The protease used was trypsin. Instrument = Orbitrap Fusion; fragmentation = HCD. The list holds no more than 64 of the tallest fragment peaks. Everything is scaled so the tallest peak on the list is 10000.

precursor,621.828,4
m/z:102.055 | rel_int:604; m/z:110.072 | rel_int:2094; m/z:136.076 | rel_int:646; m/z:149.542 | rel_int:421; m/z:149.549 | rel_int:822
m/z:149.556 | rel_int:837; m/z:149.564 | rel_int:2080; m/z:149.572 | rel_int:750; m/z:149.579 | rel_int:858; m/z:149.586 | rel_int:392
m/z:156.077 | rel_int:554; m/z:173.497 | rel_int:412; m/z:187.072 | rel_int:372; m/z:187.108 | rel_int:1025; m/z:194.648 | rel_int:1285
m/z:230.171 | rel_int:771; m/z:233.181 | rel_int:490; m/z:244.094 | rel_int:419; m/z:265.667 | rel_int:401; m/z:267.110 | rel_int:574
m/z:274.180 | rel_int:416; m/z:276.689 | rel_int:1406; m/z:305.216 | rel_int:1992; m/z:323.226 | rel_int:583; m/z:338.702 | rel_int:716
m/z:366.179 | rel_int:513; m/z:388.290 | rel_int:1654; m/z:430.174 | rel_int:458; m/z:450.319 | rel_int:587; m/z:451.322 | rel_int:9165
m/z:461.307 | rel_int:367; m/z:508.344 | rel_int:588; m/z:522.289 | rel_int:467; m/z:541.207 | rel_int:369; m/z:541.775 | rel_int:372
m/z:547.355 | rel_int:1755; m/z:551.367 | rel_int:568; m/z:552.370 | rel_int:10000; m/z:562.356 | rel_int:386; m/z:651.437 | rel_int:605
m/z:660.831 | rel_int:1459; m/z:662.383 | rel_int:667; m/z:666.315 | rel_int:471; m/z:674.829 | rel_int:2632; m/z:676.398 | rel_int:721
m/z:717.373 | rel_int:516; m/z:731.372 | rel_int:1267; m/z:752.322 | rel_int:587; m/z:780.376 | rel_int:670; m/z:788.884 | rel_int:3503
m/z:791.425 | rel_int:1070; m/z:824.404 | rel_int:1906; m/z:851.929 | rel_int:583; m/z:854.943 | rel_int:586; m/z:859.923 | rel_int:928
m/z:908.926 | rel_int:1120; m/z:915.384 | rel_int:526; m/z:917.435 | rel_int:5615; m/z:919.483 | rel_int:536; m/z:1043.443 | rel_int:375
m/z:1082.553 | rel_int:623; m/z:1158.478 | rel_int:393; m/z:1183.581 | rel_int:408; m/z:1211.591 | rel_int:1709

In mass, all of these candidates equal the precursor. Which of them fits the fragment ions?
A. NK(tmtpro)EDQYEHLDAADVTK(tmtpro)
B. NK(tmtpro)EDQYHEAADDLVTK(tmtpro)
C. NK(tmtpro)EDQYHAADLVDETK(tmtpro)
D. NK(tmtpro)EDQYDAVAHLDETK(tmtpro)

Select A (NK(tmtpro)EDQYEHLDAADVTK(tmtpro)). Count the b and y ions that match: 19 for A, 14 for B, 11 for C and 11 for D.

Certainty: very strong, 99%
Peaks accounted for: immonium E (102.055), immonium H (110.072), immonium Y (136.076), int DA (187.072), int DQ (244.094), b2-17^2 (265.667), int EH (267.110), b2^2 (274.180), y2^2 (276.689), tag ion (305.216), b3^2 (338.702), int HLD (366.179), int YEH (430.174), y1 (451.322), b6^2 (541.775), b2 (547.355), y2 (552.370), int K(tmtpro)E (562.356), y3 (651.437), b8-17^2 (666.315), b8^2 (674.829), b3 (676.398), b9^2 (731.372), b10-17^2 (780.376), b10^2 (788.884), b4 (791.425), b11^2 (824.404), b12^2 (859.923), b13-17^2 (908.926), b13^2 (917.435), b5 (919.483), b6 (1082.553), b7 (1211.591)